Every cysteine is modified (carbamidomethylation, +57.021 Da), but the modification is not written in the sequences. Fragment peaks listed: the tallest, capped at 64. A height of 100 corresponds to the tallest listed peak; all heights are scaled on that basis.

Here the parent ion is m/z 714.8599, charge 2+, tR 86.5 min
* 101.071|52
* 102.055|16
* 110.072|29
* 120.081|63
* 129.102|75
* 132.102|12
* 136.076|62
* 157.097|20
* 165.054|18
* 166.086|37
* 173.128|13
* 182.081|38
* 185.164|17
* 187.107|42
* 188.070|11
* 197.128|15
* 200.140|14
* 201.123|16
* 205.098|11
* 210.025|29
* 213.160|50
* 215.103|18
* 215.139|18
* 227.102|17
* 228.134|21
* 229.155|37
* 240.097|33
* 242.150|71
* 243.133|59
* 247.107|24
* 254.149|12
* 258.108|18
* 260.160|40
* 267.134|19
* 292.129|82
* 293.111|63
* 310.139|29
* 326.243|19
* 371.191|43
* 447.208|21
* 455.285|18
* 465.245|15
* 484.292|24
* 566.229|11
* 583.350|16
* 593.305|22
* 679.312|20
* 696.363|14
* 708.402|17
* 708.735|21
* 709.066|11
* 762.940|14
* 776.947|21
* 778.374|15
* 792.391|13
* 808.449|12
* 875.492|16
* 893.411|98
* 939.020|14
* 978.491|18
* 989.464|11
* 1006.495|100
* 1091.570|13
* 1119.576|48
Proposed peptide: DVIHQGQDLLQY, very strong
Modified residues: none | Elemental formula: C63H97N17O21 | Error: +0.5 ppm | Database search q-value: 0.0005 | Protein match: Triple functional domain protein (TRIO, O75962) | Residues: 844-855 | Species: Homo sapiens | Precursor neutral mass: 1427.705 Da | Order not fixed by the main ion series: D1-V2, I3-H4, G6-D8
Annotation: b_9 (1006.495), b_8 (893.411), y_2-H2O (292.129), y_2-NH3 (293.111), immonium Y (136.076), immonium Q (101.071), b_10 (1119.576), a_2 (187.107), y_1 (182.081), y_2 (310.139), immonium H (110.072), b_5 (593.305), b_8++ (447.208), b_2 (215.103), b_4 (465.245), b_9-NH3 (989.464)

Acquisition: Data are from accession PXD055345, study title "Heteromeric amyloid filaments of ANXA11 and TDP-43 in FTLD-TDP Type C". The specimen is from Homo sapiens. Sample details: material: prefrontal cortex, sarkosyl-insoluble filament extract; clinical group: FTLD-TDP type C; extract: sarkosyl-insoluble, chymotrypsin digest; fraction: 2. Digestion: chymotrypsin. The fragmentation method was HCD, and the measurements were made on Q Exactive Plus.